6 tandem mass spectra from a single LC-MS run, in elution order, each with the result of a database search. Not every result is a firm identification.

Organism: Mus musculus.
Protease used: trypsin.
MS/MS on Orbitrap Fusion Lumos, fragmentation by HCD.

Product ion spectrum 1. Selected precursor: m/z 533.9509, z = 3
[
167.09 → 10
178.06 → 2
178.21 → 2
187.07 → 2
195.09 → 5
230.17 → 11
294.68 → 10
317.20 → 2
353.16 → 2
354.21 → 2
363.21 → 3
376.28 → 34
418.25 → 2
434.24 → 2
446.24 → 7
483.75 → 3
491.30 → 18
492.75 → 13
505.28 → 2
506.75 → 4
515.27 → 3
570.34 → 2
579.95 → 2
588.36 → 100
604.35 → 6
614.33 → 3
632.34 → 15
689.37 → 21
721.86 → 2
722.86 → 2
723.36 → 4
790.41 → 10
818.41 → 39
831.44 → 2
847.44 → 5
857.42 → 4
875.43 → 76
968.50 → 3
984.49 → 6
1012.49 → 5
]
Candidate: [TMT6plex]-SESVGEGHPDK[TMT6plex]
Probability correct: 99%
Modifications: a TMT 6/10/11-plex tag on the N-terminus and a TMT 6/10/11-plex tag on K11
Theoretical neutral mass: 1598.8306 Da
Cleavages seen: 9 of 10
Precursor neutral mass: 1598.831 Da
Explained peaks:
ion	m/z
y3	588.36
b7	875.43
b6	818.41
y1	376.28
b5	689.37
y2	491.30
b4	632.34
tag ion	230.17
y3 2+	294.68
a6	790.41
int. GH-CO	167.09
b2	446.24
a4	604.35
a8	984.49
b8	1012.49
int. GH	195.09
a7	847.44
b8 2+	506.75
b7-H2O	857.42
y4 2+	363.21
y7	968.50
b4-H2O	614.33
b3-H2O	515.27
b1	317.20
y4-H2O 2+	354.21
a3	505.28
int. GE	187.07
a2	418.25
y3-H2O	570.34

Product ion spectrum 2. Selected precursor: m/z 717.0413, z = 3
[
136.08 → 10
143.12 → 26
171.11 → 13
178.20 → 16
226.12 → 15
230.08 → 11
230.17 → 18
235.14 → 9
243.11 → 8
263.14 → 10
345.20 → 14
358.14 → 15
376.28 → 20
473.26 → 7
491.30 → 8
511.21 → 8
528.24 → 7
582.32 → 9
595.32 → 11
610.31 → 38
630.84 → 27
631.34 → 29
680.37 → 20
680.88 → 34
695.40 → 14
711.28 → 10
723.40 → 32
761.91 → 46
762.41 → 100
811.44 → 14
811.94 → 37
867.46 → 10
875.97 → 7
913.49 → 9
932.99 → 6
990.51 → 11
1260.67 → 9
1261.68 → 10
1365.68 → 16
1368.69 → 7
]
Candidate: AVDNQVYVATASPARDDK[TMT6plex]
Probability correct: 90%
Modifications: a TMT 6/10/11-plex tag on K18
Theoretical neutral mass: 2148.1014 Da
Cleavages seen: 8 of 17
Precursor neutral mass: 2148.102 Da
Explained peaks:
ion	m/z
y12 2+	761.91
y10 2+ isotope	631.34
y10 2+	630.84
a2	143.12
y11 2+	680.37
y1	376.28
tag ion	230.17
int. DNQ	358.14
y13 2+	811.44
b2	171.11
y9 2+	595.32
y10 isotope	1261.68
immonium Y	136.08
y6-NH3	913.49
y10	1260.67
y2	491.30
b5-NH3	511.21
b5	528.24

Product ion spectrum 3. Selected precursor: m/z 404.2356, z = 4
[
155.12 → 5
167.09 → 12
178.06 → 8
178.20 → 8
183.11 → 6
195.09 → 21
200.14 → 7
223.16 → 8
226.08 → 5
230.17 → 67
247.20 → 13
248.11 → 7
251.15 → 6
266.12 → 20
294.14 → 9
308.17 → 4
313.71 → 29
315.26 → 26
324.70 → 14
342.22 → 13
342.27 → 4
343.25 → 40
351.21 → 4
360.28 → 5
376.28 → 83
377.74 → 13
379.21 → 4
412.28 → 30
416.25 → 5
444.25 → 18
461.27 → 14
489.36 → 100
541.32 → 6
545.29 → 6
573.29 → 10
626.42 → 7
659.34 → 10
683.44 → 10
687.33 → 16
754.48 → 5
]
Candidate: [TMT6plex]-LC[Carbamidomethyl]ENIAGHLK[TMT6plex] selected as M+1
Probability correct: 90%
Other possibilities: [TMT6plex]-LC[Carbamidomethyl]EN[Deamidated]IAGHLK[TMT6plex] (10%)
Modifications: a TMT 6/10/11-plex tag on the N-terminus, carbamidomethylation on C2 and a TMT 6/10/11-plex tag on K10
Theoretical neutral mass: 1611.9172 Da
Cleavages seen: 6 of 9
Precursor neutral mass: 1612.913 Da (M+1 peak)
Explained peaks, taking the likeliest candidate:
ion	m/z
y2	489.36
y1	376.28
tag ion	230.17
b1	343.25
y3 2+	313.71
a1	315.26
int. GH	195.09
int. AGH	266.12
y4 2+	342.22
y5 2+	377.74
int. GH-CO	167.09
y4	683.44
int. HL-CO	223.16
y3	626.42
int. HL	251.15
y5	754.48
int. GHL	308.17
int. IAGH	379.21

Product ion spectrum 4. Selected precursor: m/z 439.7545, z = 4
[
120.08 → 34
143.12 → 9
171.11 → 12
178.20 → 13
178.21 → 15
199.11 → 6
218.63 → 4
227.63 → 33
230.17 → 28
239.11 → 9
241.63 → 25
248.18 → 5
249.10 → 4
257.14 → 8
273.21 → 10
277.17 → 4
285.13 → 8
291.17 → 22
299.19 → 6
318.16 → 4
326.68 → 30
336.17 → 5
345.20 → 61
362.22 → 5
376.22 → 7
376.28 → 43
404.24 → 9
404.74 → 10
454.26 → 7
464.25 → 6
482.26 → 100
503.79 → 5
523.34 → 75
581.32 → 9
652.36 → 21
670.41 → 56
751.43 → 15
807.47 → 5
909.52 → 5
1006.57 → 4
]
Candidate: [TMT6plex]-N[Deamidated]HVAVPTHFFK[TMT6plex]
Probability correct: 99%
Modifications: a TMT 6/10/11-plex tag on the N-terminus, deamidation on N1 and a TMT 6/10/11-plex tag on K11
Theoretical neutral mass: 1754.9874 Da
Cleavages seen: 9 of 10
Precursor neutral mass: 1754.989 Da
Explained peaks:
ion	m/z
b2	482.26
y2	523.34
b1	345.20
y3	670.41
y1	376.28
immonium F	120.08
b4 2+	326.68
tag ion	230.17
b2 2+	241.63
b3 2+	291.17
b4	652.36
b5	751.43
int. VA	171.11
y4 2+	404.24
b3	581.32
int. VA-CO	143.12
int. TH	239.11
int. HF-CO	257.14
int. HF	285.13
b5 2+	376.22
a2	454.26
b2-H2O	464.25
int. PT	199.11
y4	807.47
int. PTH	336.17
int. PTH-H2O	318.16

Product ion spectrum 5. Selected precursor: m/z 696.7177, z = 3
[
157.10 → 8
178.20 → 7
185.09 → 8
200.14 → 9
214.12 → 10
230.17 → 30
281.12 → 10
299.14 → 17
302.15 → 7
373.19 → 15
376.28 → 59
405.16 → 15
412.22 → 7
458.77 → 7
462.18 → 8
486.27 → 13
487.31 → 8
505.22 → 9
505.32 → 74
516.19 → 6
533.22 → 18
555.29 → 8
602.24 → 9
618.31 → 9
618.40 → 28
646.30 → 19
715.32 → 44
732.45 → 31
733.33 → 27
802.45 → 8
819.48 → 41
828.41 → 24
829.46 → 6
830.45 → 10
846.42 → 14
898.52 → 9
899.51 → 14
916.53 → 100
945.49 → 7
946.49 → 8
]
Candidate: C[Carbamidomethyl]PFGALSIVNLPSNLEK[TMT6plex]
Probability correct: 99%
Modifications: carbamidomethylation on C1 and a TMT 6/10/11-plex tag on K17
Theoretical neutral mass: 2087.1288 Da
Cleavages seen: 13 of 16
Precursor neutral mass: 2087.131 Da
Explained peaks:
ion	m/z
y6	916.53
y2	505.32
y1	376.28
b7-H2O	715.32
y5	819.48
y4	732.45
tag ion	230.17
y3	618.40
b7	733.33
b8-H2O	828.41
b6	646.30
b5	533.22
int. PSN	299.14
b3	405.16
int. PFGA	373.19
y6-NH3	899.51
b8	846.42
int. PFGAL	486.27
int. VN	214.12
int. PSN-H2O	281.12
y6-H2O	898.52
a6	618.31
a5	505.22
y5-NH3	802.45
b4	462.18
int. PS-CO	157.10
y2-H2O	487.31
int. PS	185.09
b9 isotope	946.49
y6 2+	458.77
int. PFG	302.15
int. NLPS	412.22
b9	945.49

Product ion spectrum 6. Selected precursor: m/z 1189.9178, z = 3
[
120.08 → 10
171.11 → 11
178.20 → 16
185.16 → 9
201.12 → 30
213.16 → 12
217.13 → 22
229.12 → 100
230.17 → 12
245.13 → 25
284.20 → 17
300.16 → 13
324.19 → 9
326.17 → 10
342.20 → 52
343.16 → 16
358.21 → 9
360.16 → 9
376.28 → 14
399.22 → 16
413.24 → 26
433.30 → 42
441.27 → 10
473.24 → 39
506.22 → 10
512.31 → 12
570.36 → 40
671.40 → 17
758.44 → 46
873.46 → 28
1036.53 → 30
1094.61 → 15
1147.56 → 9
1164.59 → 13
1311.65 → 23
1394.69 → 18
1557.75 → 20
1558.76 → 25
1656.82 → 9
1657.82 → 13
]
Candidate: VEIVAINDPFIDLNYM[Oxidation]VYMFQYDSTHGK[TMT6plex]
Probability correct: 50%
Other possibilities: VEIVAINDPFIDLNYMVYM[Oxidation]FQYDSTHGK[TMT6plex] (40%)
Precursor neutral mass: 3566.732 Da
Explained peaks, taking the likeliest candidate:
ion	m/z
b2	229.12
b3	342.20
y5	758.44
y2	433.30
y3	570.36
int. DPFI	473.24
y7	1036.53
a2	201.12
y6	873.46
int. EIVA	413.24
int. PF	245.13
y9	1311.65
int. PF-CO	217.13
int. IVA	284.20
y4	671.40
int. IND	343.16
y1	376.28
y8	1164.59
tag ion	230.17
b5	512.31
int. IV	213.16
int. VA	171.11
int. DLNY	506.22
b4	441.27
immonium F	120.08
int. PFI	358.21
int. IV-CO	185.16
int. DPF	360.16
b3-H2O	324.19
y8-NH3	1147.56